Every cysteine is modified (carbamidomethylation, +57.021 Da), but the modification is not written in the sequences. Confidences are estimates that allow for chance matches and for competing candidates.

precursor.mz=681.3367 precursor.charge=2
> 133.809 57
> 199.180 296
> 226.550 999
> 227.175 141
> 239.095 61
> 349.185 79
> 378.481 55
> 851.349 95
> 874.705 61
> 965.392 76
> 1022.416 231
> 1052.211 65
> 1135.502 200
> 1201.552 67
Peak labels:
349.185 y3
851.349 y8
965.392 y9
1022.416 y10
1135.502 y11
227.175 b2
199.180 a2
Peptide: LILGNDNSADSSR
Assignment confidence: fairly confident, 90%
Formula: C54H92N18O23; Precursor mass error: +0.4 ppm; Explained intensity: 45%; Cleavages seen: 5 of 12; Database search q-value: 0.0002; Observed mass: 1360.659 Da

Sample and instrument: The sample comes from Fomitopsis pinicola. For digestion, trypsin was used. The instrument in this experiment was Orbitrap Exploris 480.